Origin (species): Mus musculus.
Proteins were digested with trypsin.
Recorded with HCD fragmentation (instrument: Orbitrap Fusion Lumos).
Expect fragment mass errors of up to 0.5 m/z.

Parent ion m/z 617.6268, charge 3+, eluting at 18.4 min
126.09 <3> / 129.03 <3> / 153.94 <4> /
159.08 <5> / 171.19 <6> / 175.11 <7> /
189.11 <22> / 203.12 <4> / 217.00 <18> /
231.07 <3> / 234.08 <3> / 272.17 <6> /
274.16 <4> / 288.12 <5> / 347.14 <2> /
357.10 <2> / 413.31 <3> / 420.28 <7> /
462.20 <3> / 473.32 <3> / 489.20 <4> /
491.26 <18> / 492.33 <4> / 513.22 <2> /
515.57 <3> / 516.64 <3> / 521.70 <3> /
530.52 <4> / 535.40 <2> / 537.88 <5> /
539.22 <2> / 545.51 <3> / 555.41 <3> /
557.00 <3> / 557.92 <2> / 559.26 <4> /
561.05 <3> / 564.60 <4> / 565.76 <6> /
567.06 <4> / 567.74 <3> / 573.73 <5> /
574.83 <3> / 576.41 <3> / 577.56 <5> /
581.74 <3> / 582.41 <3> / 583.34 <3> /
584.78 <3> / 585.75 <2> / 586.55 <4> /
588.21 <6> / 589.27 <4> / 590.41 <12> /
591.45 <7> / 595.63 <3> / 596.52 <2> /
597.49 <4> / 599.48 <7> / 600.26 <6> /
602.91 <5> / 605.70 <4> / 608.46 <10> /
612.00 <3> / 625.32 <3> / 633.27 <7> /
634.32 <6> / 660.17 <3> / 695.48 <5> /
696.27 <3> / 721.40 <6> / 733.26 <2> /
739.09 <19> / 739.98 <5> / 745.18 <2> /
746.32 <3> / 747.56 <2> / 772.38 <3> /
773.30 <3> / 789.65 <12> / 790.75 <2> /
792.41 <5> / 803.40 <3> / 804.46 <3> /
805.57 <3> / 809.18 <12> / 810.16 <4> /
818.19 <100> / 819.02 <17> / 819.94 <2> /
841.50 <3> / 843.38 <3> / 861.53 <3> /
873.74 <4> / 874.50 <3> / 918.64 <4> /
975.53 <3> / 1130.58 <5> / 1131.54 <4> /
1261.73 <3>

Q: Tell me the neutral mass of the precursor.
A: Applying (m/z − 1.00728) × 3 yields 1849.859 Da.

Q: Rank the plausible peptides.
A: SEGTSARPGSEAMVASSAR (prob. 0.99)

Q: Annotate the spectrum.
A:
ion	m/z
y1+	175.11
a2+	189.11
b2+	217.00
b3+	274.16
y4+	420.28
b5+	462.20
y5+	491.26
y5+ 13C	492.33
b12++	565.76
y6+	590.41
y7+	721.40
y15++	739.09
y16++	789.65
y8+	792.41
b17++	803.40
y17-H2O++	809.18
y17++	818.19
b9+	843.38
b12+	1130.58
b12+ 13C	1131.54

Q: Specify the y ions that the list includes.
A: y1, y4, y5, y6, y7, y8, y15, y16 and y17.

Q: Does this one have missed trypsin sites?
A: Count: 0.

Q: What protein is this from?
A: AHNAK nucleoprotein 2 (Ahnak2, A0A7N9VR94), residues 3460 to 3478.

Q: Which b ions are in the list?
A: b2, b3, b5, b9, b12 and b17.